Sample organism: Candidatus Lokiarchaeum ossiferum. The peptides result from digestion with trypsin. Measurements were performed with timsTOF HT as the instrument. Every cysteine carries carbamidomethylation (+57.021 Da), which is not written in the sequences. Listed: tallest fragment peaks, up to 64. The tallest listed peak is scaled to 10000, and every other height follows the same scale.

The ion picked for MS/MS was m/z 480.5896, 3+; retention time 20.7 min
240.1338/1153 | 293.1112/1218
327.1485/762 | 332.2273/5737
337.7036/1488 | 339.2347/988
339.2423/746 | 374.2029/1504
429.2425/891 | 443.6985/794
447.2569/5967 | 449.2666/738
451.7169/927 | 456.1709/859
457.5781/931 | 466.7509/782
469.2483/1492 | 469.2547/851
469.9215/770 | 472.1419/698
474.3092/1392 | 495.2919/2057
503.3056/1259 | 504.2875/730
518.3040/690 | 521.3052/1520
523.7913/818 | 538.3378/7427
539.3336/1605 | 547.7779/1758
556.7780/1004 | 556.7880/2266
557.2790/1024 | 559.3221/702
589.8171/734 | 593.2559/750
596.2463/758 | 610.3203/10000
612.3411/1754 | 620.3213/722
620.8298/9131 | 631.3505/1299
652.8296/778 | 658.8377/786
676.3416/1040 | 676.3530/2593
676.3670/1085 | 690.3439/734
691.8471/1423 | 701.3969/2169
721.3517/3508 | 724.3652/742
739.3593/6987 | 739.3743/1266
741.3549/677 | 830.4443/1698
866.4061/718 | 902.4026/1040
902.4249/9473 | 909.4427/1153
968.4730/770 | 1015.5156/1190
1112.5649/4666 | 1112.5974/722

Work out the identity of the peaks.
int(YE): 293.1112
y3: 332.2273
int(KPI): 339.2423
y4-H2O: 429.2425
y4: 447.2569
y7++: 451.7169
b5-NH3: 521.3052
b5: 538.3378
y9-H2O++: 547.7779
y9++: 556.7880
y5: 610.3203
y10++: 620.8298
y11-NH3++: 676.3530
b6: 701.3969
y6-H2O: 721.3517
y6: 739.3593
b7: 830.4443
y7: 902.4249
y8: 1015.5156
y9: 1112.5649

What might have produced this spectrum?
AQKPIYEYDGKK (confidence 0.99)

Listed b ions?
b5, b6 and b7.

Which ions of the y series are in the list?
y3, y4, y5, y6, y7, y8, y9 and y10.